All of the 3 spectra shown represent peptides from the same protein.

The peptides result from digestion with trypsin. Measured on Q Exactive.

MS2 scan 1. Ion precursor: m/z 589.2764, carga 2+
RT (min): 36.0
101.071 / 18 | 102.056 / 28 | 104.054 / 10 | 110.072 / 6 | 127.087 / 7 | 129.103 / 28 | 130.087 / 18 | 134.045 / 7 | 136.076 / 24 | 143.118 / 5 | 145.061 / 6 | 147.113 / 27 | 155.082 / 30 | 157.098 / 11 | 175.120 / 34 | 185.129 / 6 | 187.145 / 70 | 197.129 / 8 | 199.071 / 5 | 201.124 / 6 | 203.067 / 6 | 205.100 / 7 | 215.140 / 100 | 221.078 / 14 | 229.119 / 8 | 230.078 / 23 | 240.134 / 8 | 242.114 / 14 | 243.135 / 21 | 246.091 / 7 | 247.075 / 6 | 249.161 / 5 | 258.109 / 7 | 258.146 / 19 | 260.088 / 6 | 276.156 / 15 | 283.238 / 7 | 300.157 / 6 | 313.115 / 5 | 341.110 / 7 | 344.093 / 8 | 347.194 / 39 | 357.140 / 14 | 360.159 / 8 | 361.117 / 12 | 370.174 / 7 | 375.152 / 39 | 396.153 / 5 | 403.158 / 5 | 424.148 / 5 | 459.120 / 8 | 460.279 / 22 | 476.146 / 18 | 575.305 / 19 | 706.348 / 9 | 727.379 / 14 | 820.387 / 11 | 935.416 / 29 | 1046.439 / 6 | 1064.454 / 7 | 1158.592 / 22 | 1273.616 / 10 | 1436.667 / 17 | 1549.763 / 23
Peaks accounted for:
147.11 → y_1 +K
276.16 → y_2 +E
347.19 → y_3 +A
460.28 → y_4 +L
575.31 → y_5 +D
706.35 → y_6 +M
820.39 → y_7 +N
935.42 → y_8 +D
1064.45 → y_9 +E
243.14 → b_2 +LE
129.10 → y_1-H2O
130.09 → y_1-NH3
258.15 → y_2-H2O
215.14 → a_2
300.16 → int(DLA)
360.16 → int(MDL)
361.12 → int(DNM)
476.15 → int(DNMD)
102.06 → imm. E
104.05 → imm. M
Possible peptides:
1. LEDNMDLAEK: 99%

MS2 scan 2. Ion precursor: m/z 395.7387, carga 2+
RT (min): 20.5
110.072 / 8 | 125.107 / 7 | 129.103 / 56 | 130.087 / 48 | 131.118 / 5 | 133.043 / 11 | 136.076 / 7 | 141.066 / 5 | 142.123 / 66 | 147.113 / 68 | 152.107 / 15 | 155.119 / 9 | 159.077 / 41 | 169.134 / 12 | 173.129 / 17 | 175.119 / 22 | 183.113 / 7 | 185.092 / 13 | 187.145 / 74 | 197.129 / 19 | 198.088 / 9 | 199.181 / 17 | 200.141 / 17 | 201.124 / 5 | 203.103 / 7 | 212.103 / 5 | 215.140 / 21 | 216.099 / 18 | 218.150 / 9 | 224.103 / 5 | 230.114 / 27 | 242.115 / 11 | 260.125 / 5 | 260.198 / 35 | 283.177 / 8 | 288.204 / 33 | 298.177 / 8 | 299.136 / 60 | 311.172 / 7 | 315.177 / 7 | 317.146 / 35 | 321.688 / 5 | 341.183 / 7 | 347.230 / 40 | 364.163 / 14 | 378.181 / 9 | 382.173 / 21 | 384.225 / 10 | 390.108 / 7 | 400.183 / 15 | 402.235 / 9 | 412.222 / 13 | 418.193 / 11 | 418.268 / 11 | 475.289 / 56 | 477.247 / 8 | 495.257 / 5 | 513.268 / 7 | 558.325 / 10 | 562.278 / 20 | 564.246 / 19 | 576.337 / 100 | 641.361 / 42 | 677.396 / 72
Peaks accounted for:
147.11 → y_1 +K
260.20 → y_2 +I
347.23 → y_3 +S
418.27 → y_4 +A
475.29 → y_5 +G
576.34 → y_6 +T
215.14 → b_2 +IT
129.10 → y_1-H2O
130.09 → y_1-NH3
201.12 → y_4-NH3++
558.33 → y_6-H2O
197.13 → b_2-H2O
298.18 → b_3-H2O
513.27 → b_6-H2O
187.15 → a_2
141.07 → int(TG-H2O)
159.08 → int(TG)
185.09 → int(TT-H2O)
198.09 → int(GAS-H2O)
203.10 → int(TT)
212.10 → int(TGA-H2O)
216.10 → int(GAS)
230.11 → int(TGA)
242.12 → int(TTG-H2O)
260.13 → int(TTG)
317.15 → int(TGAS)
Possible peptides:
1. ITTGASIK: 99%

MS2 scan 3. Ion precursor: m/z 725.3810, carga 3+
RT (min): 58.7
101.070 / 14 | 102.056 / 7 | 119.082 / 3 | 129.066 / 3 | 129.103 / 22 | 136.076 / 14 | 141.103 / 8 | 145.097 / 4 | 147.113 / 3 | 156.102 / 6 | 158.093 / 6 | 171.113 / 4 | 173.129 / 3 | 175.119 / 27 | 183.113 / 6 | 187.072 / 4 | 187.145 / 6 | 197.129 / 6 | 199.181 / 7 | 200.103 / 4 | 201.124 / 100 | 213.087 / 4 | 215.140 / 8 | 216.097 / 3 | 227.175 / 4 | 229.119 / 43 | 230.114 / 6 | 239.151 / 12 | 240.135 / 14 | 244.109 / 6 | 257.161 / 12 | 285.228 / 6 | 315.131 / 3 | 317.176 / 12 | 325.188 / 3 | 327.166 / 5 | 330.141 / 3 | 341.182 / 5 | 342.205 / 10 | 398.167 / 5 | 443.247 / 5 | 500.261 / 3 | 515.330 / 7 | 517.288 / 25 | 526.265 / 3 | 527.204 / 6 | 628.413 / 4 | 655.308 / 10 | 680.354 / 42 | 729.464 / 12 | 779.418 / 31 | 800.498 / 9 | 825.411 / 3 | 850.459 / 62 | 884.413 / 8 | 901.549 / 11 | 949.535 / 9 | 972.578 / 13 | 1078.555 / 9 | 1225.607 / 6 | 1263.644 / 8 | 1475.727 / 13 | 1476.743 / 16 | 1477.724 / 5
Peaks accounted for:
175.12 → y_1 +R
517.29 → y_4 +GWV
680.35 → y_5 +Y
779.42 → y_6 +V
850.46 → y_7 +A
949.54 → y_8 +V
1078.56 → y_9 +E
1263.64 → y_11 +GQ
1475.73 → y_13 +PD
229.12 → b_2 +DI
342.21 → b_3 +L
443.25 → b_4 +T
1225.61 → b_11
158.09 → y_1-NH3
257.16 → y_2-NH3
500.26 → y_4-NH3
201.12 → a_2
171.11 → int(VA)
187.15 → int(LT-CO)
197.13 → int(LT-H2O)
199.18 → int(IL-CO)
213.09 → int(PD)
215.14 → int(LT)
227.18 → int(IL)
230.11 → int(TQ)
244.11 → int(GW)
315.13 → int(GQE)
341.18 → int(KPD)
398.17 → int(PDGQ)
101.07 → imm. Q
102.06 → imm. E
136.08 → imm. Y
Possible peptides:
1. DILTQKPDGQEVAVYGWVR: 99%

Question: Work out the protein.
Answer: Asparagine--tRNA ligase (asnS, A0AA87TEW4, Treponema medium).

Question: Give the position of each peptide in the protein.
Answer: DILTQKPDGQEVAVYGWVR (7-25), ITTGASIK (68-75), LEDNMDLAEK (266-275).

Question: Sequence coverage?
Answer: 8% of the protein: 37 of 473 residues.